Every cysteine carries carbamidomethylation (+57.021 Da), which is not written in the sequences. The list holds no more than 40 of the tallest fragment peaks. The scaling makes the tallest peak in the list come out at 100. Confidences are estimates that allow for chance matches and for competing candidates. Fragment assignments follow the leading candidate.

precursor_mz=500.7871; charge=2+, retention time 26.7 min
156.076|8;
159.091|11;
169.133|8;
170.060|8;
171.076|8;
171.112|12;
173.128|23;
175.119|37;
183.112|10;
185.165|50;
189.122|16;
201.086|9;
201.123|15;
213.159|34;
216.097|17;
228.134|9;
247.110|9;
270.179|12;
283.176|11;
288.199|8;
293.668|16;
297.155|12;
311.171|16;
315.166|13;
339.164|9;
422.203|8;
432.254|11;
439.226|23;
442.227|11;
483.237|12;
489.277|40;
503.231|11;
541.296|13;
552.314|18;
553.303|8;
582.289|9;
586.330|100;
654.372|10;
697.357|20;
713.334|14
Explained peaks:
y2-H2O 171.112
a2 185.165
y2 189.122
b2 213.159
b6 541.296
b7 654.372
Match: LVAEAGIGTVA
Estimated probability: 0.70
Precursor neutral mass: 999.560 Da

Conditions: The sample under study is from Nicotiana benthamiana. Sample conditions: material: leaf; treatment: AZD-8055 (TOR inhibitor); dose: 10 µM. Digest: trypsin. Instrument = Q Exactive; fragmentation = HCD.